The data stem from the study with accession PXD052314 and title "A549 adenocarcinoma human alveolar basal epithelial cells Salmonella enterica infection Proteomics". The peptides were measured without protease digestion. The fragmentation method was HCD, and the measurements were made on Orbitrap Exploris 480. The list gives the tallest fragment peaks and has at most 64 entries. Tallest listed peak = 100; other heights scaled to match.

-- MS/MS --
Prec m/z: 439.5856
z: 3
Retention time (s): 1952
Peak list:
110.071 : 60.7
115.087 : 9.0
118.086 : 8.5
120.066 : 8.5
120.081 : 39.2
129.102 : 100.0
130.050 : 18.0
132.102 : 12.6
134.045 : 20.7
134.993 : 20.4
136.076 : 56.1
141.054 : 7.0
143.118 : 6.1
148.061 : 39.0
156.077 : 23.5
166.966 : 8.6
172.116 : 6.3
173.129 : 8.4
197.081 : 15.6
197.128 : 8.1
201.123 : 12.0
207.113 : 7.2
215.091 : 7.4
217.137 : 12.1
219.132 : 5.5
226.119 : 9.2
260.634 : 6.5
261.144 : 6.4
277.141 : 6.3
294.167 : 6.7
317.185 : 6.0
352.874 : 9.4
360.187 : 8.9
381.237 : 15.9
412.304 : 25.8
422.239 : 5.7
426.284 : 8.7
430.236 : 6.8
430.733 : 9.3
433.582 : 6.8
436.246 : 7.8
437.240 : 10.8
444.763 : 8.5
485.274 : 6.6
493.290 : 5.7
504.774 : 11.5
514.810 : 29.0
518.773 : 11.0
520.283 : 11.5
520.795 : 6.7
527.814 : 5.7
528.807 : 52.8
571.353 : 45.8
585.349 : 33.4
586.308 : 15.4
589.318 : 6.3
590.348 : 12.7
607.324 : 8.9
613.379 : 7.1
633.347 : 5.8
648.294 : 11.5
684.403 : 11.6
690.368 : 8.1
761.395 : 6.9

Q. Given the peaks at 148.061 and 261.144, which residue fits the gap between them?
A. Subtraction gives 113.083, which matches the residue mass of leucine or isoleucine (L/I) (113.084).

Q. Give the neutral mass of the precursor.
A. Neutral mass: 1315.735 Da; formula: (m/z − 1.00728) × 3.

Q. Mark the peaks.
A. 110.071 is imm. H; 130.050 is y1-H2O; 148.061 is y1; 260.634 is b4^2+; 261.144 is y2; 277.141 is b2-NH3; 294.167 is b2; 433.582 is precursor-H2O^3+; 436.246 is b7-NH3^2+; 444.763 is b7^2+; 493.290 is b8^2+; 528.807 is b9^2+; 585.349 is b10^2+; 590.348 is y10^2+; 633.347 is b5; 684.403 is y6

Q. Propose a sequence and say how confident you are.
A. HRPELVRPALE, 99%

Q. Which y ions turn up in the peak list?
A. y1, y2, y6 and y10.